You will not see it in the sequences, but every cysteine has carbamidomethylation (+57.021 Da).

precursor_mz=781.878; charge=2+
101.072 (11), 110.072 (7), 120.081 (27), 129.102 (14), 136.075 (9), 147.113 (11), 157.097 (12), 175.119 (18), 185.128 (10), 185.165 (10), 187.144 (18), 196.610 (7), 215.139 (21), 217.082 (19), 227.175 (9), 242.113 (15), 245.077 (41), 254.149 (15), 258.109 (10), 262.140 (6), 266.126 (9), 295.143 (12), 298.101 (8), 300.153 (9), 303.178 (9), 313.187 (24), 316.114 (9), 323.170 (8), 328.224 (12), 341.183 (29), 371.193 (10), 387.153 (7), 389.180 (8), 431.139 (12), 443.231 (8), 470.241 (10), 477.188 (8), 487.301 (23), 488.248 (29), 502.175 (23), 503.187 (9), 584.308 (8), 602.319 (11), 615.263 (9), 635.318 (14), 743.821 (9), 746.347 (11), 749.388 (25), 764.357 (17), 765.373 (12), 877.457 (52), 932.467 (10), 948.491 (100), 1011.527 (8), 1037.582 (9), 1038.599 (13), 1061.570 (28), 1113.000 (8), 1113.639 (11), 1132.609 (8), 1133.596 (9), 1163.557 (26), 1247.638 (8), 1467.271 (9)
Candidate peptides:
1. DEADALAQFDALQR, probability 0.99
Formula: C66H103N19O25
Calculated monoisotopic mass: 1561.7372 Da
Backbone bonds with an ion: 11 of 13
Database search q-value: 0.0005
Taxon: Burkholderia thailandensis
Measured neutral mass: 1561.741 Da
Peak identities:
175.119  y1
303.178  y2
487.301  y4
602.319  y5
749.388  y6
877.457  y7
948.491  y8
1061.570  y9
1132.609  y10
1247.638  y11
245.077  b2
316.114  b3
431.139  b4
502.175  b5
615.263  b6
584.308  y5-H2O
298.101  b3-H2O
217.082  a2
185.128  int(AL)
258.109  int(ADA)
300.153  int(DAL)
313.187  int(LAQ)
371.193  int(ADAL)
387.153  int(EADA)
101.072  imm(Q)
120.081  imm(F)

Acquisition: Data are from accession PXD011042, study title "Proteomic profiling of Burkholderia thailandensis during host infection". Species in the dataset: Homo sapiens and Burkholderia thailandensis. Sample conditions: extract: total lysate (input); fraction: gel band 9. Digestion was done with trypsin. Instrument: Q Exactive.